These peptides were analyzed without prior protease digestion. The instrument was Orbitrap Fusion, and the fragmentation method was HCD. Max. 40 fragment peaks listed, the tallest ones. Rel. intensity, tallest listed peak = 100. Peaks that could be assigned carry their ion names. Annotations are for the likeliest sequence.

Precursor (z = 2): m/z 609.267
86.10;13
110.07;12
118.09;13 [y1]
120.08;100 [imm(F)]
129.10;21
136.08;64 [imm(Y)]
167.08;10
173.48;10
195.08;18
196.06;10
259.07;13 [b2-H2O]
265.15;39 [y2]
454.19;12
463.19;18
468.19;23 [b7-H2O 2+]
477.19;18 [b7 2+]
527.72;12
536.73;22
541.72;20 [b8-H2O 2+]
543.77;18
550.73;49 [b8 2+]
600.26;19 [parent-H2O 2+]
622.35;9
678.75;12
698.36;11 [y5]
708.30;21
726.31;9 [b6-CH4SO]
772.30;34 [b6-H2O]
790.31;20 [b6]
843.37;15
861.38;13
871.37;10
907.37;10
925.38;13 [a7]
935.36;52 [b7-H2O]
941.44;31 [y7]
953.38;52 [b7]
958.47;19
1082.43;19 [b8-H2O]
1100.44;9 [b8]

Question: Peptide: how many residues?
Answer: The peptide has 9 residues.

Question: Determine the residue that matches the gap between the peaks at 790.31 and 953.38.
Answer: A difference of 163.07 is observed; it matches tyrosine (Y), residue mass 163.06.

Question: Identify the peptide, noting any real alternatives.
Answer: EM[+15.9949]NERNYFV
Match probability: 99%
Also possible: none

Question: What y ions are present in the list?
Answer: y1, y2, y5 and y7.

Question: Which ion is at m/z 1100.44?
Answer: m/z 1100.44 is due to b8, that is, the first 8 residues (EMNERNYF), charge 1+.

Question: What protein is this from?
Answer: Procollagen-lysine,2-oxoglutarate 5-dioxygenase 2 (PLOD2, O00469), residues 475 to 483.

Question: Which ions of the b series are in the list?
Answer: b6, b7 and b8.